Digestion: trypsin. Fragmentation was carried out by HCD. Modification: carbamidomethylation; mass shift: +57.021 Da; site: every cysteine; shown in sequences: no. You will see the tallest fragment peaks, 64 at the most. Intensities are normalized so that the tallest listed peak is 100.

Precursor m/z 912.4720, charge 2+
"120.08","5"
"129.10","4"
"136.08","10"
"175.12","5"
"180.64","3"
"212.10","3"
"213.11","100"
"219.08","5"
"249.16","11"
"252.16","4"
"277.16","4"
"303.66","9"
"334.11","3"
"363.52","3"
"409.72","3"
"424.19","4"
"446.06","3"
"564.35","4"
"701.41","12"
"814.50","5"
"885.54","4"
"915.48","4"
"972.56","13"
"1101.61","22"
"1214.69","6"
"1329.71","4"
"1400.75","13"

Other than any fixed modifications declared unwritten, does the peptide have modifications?
The answer is yes: oxidation on M3.

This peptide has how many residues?
Residues: 15.

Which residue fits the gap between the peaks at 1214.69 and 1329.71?
The gap comes to 115.02. The residue that fits is aspartate (D), residue mass 115.03.

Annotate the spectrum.
y9 at 1101.61, y8 at 972.56, y12 at 1400.75, y5 at 701.41, a2 at 249.16, imm(Y) at 136.08, y10 at 1214.69, y1 at 175.12, y6 at 814.50, internal M(ox)A at 219.08, y4 at 564.35, y11 at 1329.71, b2 at 277.16, y7 at 885.54, b3 at 424.19, internal M(ox)AD at 334.11

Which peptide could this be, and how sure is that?
IYM(ox)ADLESALHYILR 99%